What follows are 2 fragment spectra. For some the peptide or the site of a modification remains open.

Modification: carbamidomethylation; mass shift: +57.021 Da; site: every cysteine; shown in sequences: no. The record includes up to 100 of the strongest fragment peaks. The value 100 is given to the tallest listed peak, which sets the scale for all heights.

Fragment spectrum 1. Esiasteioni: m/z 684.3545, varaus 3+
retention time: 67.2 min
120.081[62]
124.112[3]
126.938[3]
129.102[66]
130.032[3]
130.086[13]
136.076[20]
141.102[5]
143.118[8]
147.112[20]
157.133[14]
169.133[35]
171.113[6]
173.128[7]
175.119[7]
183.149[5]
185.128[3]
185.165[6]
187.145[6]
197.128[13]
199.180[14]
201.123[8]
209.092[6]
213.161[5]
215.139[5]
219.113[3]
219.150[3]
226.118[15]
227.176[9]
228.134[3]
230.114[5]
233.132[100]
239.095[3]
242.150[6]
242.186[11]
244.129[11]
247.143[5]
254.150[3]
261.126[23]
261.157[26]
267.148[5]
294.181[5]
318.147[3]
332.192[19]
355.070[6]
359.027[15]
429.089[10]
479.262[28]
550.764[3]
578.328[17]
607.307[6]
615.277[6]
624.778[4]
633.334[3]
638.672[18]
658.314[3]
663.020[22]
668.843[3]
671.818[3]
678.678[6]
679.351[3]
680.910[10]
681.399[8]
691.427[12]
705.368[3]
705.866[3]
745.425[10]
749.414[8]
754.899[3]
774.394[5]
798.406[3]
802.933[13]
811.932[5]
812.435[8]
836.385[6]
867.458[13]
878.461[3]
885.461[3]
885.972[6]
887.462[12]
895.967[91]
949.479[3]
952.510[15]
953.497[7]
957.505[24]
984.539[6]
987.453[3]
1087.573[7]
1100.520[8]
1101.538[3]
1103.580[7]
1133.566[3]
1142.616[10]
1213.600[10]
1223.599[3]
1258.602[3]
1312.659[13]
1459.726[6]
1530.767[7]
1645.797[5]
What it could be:
1. M(+15.99)LGEDELRDATLLVFANK | 70%
2. M(+15.99)LGEDELRDATILVFANK | 30%
I/L variants: identical fragment masses.
Peak labels (best match): imm F = 120.081 | y(1)-H2O = 129.102 | y(1)-NH3 = 130.086 | internal-LG-CO = 143.118 | y(1) = 147.112 | internal-LG = 171.113 | internal-LV-CO = 185.165 | internal-TL-CO = 187.145 | b(2)-CH4SO = 197.128 | internal-LL-CO = 199.180 | internal-LV = 213.161 | internal-TL = 215.139 | internal-FA = 219.113 | internal-VF-CO = 219.150 | internal-LL = 227.176 | a(2) = 233.132 | y(2)-NH3 = 244.129 | internal-VF = 247.143 | b(3)-CH4SO = 254.150 | b(2) = 261.126 | y(2) = 261.157 | b(3) = 318.147 | y(3) = 332.192 | y(4) = 479.262 | y(5) = 578.328 | b(11)-H2O++ = 615.277 | prec-CH4SO+++ = 663.020 | b(12)-H2O++ = 671.818 | prec-NH3+++ = 678.678 | y(12)++ = 680.910 | y(6) = 691.427 | y(13)++ = 745.425 | y(14)++ = 802.933 | y(15)++ = 867.458 | y(16)-NH3++ = 887.462 | b(16)++ = 895.967 | y(17)++ = 952.510

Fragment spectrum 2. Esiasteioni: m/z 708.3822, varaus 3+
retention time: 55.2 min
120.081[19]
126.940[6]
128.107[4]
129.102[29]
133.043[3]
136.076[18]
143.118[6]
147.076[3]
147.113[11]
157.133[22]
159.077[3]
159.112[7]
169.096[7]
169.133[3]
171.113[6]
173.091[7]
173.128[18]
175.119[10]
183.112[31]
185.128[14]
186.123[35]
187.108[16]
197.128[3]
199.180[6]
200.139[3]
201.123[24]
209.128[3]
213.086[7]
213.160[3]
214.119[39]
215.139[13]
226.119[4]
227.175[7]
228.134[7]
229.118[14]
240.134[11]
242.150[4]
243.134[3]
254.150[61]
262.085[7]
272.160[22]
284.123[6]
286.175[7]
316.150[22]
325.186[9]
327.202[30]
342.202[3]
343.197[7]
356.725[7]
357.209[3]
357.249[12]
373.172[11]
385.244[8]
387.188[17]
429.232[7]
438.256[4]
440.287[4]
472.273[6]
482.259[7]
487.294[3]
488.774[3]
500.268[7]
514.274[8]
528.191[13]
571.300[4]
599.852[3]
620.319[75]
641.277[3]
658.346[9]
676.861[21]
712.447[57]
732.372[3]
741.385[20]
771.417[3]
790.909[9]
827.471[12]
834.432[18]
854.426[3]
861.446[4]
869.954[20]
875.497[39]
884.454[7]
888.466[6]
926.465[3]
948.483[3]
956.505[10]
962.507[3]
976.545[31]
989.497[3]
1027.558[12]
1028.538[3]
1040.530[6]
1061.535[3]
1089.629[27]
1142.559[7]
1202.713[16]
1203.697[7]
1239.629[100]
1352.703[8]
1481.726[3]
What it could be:
1. VTAIASVELPDAEDPKNVVR | 65%
2. VTALASVELPDAEDPKNVVR | 30%
I/L variants: identical fragment masses.
Peak labels (best match): internal-AI-CO = 157.133 | internal-AS = 159.077 | internal-SV-CO = 159.112 | internal-SV-H2O = 169.096 | internal-TA = 173.091 | a(2) = 173.128 | y(1) = 175.119 | b(2)-H2O = 183.112 | internal-AI = 185.128 | internal-NV-CO = 186.123 | internal-SV = 187.108 | b(2) = 201.123 | internal-PD = 213.086 | internal-NV = 214.119 | internal-EL-CO = 215.139 | internal-VE = 229.118 | internal-EL = 243.134 | b(3)-H2O = 254.150 | b(3) = 272.160 | internal-PDA = 284.123 | internal-TAI = 286.175 | internal-SVE = 316.150 | internal-VEL = 342.202 | internal-AIAS = 343.197 | y(6)++ = 356.725 | a(4) = 357.249 | b(4) = 385.244 | internal-ASVE = 387.188 | internal-SVEL = 429.232 | y(4) = 487.294 | y(9)++ = 514.274 | internal-PDAED = 528.191 | y(11)++ = 620.319 | y(12)++ = 676.861 | y(6) = 712.447 | y(13)-H2O++ = 732.372 | y(13)++ = 741.385 | b(8) = 771.417 | y(14)++ = 790.909 | y(7) = 827.471 | y(15)++ = 834.432 | y(16)-NH3++ = 861.446 | y(16)++ = 869.954 | y(8) = 956.505 | y(9) = 1027.558 | y(10) = 1142.559 | y(11) = 1239.629 | y(12) = 1352.703

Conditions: The sample under study is from Stylophora pistillata. The study asks how two pocilloporid corals, Stylophora pistillata and Pocillopora damicornis, adjust their proteomes to ocean acidification. Colonies were kept for about two months in seawater at control (~480 ppm), moderate (~940 ppm) or high (~2800 ppm) pCO2, and whole-body tissue was analysed by label-free quantitative proteomics with three or more replicates per species and treatment. Tissue lysed in 5% SDS buffer with grinding and sonication, reduced (DTT), alkylated (IAA), ethanol-precipitated, digested with trypsin, C18 SPE desalted; label-free LC-MS/MS on Q Exactive HF (P. damicornis) and Orbitrap Fusion Lumos. The sample: material: whole body tissue; treatment: seawater pCO2 ~940 ppm; time: 62 days; medium: seawater at 28 C; method: Q Exactive HF, label-free. Proteolytic enzyme: trypsin. Peptides were fragmented with HCD.